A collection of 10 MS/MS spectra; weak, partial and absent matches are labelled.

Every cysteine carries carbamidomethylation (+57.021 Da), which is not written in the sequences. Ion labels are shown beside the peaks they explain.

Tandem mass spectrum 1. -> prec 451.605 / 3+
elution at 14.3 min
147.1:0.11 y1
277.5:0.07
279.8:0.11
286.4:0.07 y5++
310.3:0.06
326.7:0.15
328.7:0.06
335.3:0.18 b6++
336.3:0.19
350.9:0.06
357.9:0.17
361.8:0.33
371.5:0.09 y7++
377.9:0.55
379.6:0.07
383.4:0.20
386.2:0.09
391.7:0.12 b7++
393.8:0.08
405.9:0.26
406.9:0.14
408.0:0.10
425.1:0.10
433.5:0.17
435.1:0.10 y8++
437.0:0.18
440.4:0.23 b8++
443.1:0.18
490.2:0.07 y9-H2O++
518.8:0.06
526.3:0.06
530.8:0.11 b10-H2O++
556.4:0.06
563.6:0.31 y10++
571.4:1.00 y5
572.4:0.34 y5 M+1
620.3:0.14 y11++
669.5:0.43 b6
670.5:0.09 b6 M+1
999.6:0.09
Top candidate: NLKQQGIPQAKK 99%
Calculated monoisotopic mass: 1351.7936 Da
Matched intensity: 48%
Cleavages seen: 8 of 11
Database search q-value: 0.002
Observed mass: 1351.793 Da

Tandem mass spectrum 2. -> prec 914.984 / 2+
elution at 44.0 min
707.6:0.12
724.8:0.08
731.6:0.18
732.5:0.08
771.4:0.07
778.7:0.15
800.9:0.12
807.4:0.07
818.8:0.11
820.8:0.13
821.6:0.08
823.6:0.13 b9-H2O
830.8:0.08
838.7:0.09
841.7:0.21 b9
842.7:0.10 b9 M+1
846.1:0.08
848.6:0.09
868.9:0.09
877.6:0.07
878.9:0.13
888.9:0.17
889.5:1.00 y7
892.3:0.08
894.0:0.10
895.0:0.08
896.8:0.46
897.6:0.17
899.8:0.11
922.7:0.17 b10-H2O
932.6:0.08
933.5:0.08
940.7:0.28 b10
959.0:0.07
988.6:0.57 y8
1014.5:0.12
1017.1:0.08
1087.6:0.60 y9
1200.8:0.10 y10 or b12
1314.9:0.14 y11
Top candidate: ASAATINIVVPYYGYAR 90%
Calculated monoisotopic mass: 1827.9519 Da
Matched intensity: 49%
Cleavages seen: 4 of 16
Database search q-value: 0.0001
Observed mass: 1827.953 Da

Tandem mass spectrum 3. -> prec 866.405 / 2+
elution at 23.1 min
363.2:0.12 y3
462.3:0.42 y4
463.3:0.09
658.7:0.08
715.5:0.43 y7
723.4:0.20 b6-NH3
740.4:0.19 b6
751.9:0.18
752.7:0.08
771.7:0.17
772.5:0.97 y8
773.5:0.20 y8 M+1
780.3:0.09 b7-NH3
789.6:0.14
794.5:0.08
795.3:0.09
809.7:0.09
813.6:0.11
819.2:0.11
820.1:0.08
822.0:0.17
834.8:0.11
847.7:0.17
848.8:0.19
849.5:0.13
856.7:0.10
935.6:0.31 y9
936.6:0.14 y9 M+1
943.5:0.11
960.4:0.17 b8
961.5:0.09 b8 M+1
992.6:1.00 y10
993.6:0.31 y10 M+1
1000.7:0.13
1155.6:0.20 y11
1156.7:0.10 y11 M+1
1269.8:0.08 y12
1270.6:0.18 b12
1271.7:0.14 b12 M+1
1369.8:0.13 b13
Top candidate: VSEM(+15.99)NYGYGPGVVTSR 99%
Calculated monoisotopic mass: 1730.7934 Da
Matched intensity: 69%
Cleavages seen: 8 of 15
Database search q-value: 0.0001
Observed mass: 1730.795 Da

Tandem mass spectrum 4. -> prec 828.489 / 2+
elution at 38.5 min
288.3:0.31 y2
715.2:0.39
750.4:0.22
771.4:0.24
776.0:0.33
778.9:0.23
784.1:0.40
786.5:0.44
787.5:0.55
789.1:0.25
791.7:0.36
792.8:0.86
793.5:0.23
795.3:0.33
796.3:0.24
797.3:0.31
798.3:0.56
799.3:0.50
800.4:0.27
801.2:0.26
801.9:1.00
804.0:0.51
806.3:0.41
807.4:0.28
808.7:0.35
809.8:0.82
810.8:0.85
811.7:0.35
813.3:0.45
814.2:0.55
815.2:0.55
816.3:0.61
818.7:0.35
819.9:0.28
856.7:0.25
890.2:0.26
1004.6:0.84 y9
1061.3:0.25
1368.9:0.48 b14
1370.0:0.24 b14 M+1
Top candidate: LLVAAAIGISKDTDIR 60% or another sequence or form 40%
Observed mass: 1654.963 Da

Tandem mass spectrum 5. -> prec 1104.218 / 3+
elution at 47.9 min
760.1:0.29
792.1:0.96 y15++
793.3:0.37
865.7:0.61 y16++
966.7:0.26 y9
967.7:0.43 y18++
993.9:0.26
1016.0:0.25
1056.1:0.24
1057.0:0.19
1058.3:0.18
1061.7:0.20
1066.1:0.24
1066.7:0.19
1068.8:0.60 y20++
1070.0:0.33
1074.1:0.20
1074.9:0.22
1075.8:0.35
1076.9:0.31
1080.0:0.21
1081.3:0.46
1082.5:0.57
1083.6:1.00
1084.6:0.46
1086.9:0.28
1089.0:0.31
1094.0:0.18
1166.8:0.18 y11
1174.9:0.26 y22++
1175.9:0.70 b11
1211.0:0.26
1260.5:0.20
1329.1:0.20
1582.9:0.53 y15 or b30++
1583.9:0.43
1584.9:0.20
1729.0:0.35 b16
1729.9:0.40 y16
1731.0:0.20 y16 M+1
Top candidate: AIEINDHVALVSDGFFPM(+15.99)GDTVELAAQHGIK 90%
Calculated monoisotopic mass: 3309.6340 Da
Matched intensity: 39%
Cleavages seen: 7 of 30
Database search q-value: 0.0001
Observed mass: 3309.632 Da

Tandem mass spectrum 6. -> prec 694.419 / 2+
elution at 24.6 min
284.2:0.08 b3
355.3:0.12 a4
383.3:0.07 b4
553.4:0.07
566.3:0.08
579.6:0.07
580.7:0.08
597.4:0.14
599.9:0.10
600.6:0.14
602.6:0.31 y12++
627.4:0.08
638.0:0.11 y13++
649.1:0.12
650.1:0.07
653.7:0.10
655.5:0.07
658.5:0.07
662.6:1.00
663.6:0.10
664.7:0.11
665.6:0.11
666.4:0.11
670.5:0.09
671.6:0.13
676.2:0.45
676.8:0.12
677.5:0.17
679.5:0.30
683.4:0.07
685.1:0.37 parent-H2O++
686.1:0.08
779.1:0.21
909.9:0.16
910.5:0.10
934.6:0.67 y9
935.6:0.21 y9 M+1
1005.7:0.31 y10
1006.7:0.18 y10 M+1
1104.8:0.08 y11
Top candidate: IAVVAPTYAGGLKK 90%
Calculated monoisotopic mass: 1386.8235 Da
Matched intensity: 36%
Cleavages seen: 5 of 13
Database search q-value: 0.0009
Observed mass: 1386.823 Da

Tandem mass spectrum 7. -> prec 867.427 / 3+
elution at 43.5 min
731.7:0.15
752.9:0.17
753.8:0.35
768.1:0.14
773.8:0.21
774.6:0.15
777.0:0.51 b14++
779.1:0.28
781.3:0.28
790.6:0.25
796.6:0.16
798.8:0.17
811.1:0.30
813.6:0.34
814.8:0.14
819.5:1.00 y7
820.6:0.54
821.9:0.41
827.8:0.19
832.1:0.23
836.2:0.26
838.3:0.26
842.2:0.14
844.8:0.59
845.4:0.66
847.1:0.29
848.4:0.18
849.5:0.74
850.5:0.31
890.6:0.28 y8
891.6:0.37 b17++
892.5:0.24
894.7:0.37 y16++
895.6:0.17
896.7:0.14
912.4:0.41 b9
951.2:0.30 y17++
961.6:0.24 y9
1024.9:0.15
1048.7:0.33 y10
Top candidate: VNNDGSILVSEM(+15.99)NYSAAPGILTYR 90%
Calculated monoisotopic mass: 2599.2588 Da
Matched intensity: 31%
Cleavages seen: 7 of 23
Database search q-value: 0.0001
Observed mass: 2599.259 Da

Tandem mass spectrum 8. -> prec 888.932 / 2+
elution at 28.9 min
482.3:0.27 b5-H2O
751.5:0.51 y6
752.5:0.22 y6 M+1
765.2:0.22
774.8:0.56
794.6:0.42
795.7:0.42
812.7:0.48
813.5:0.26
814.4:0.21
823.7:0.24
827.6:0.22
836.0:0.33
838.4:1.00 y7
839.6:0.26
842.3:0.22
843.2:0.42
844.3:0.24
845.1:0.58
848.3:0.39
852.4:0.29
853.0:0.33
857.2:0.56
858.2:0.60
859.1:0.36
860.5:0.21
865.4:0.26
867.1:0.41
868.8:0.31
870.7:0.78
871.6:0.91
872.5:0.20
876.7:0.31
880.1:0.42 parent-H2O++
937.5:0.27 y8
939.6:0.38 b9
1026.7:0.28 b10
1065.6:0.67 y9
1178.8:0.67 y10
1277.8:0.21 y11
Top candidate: NNVTAVLQVSDAM(+15.99)ENR 90%
Calculated monoisotopic mass: 1775.8472 Da
Matched intensity: 31%
Cleavages seen: 6 of 15
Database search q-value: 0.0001
Observed mass: 1775.849 Da

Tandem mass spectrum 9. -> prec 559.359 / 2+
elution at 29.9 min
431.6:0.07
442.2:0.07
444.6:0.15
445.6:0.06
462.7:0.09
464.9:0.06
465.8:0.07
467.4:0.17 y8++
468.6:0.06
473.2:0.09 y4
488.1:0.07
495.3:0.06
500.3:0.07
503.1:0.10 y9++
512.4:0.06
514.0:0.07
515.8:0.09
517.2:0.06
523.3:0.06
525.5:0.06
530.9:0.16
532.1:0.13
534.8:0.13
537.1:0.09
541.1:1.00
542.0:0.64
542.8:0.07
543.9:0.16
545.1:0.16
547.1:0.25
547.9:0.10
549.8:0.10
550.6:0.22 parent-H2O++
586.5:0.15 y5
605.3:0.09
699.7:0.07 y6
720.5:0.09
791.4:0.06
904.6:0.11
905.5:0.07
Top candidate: LAAYIIGIKR 90%
Calculated monoisotopic mass: 1116.7019 Da
Matched intensity: 15%
Cleavages seen: 5 of 9
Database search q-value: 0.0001
Observed mass: 1116.703 Da

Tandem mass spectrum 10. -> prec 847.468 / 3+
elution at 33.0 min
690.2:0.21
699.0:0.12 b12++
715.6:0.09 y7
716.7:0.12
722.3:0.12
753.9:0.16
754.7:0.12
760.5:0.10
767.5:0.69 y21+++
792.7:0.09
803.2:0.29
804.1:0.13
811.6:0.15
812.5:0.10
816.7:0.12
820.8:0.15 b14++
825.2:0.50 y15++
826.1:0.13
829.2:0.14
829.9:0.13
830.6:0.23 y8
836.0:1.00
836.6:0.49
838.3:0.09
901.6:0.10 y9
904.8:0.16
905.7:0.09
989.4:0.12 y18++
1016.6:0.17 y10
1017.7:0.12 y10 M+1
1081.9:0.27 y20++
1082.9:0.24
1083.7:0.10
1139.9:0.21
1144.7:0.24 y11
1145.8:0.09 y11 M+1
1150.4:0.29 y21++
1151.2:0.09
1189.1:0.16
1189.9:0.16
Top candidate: QLHGKQLSYNNIKDADATLALVK 90%
Calculated monoisotopic mass: 2539.3758 Da
Matched intensity: 39%
Cleavages seen: 9 of 22
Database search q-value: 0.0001
Observed mass: 2539.382 Da

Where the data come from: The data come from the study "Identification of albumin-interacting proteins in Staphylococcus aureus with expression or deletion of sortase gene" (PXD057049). The specimen is from Staphylococcus aureus. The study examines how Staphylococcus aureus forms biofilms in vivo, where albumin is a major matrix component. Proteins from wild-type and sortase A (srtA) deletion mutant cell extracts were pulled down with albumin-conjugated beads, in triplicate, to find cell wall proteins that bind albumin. Sample details: genotype: srtA deletion; treatment: albumin bait; extract: albumin pull-down. The proteins were cleaved with trypsin. Data were collected with CID fragmentation on LTQ Orbitrap Elite. Fragment tolerance: 0.5 m/z.